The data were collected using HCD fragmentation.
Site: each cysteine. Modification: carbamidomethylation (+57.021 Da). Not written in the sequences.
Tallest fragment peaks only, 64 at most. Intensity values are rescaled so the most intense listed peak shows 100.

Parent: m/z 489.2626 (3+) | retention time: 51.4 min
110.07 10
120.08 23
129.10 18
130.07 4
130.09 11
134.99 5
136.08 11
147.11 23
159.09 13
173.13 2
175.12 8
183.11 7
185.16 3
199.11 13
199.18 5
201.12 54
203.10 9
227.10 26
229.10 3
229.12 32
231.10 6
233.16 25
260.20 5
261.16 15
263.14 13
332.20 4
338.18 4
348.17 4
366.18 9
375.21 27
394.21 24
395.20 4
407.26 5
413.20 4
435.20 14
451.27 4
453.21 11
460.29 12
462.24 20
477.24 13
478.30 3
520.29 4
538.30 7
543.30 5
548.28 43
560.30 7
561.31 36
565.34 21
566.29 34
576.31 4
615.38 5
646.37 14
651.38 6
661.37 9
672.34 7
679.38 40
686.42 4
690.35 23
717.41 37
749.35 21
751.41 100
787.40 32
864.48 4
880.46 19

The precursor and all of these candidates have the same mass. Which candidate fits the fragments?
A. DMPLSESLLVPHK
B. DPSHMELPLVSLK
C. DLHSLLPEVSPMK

Answer: C, DLHSLLPEVSPMK.

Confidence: very high
Peak labels:
m/z 110.07: immonium H
m/z 129.10: y1-H2O+
m/z 130.09: y1-NH3+
m/z 147.11: y1+
m/z 199.11: internal PE-CO
m/z 201.12: a2+
m/z 227.10: internal PE
m/z 229.10: internal PM
m/z 229.12: b2+
m/z 338.18: a3+
m/z 348.17: b3-H2O+
m/z 366.18: b3+
m/z 375.21: y3+
m/z 394.21: y7++
m/z 413.20: internal PEVS
m/z 435.20: b4-H2O+
m/z 451.27: internal LHSL
m/z 453.21: b4+
m/z 462.24: y4+
m/z 538.30: a5+
m/z 543.30: y5-H2O+
m/z 548.28: b5-H2O+
m/z 561.31: y5+
m/z 566.29: b5+
m/z 651.38: a6+
m/z 661.37: b6-H2O+
m/z 672.34: y6-H2O+
m/z 679.38: b6+
m/z 690.35: y6+
m/z 787.40: y7+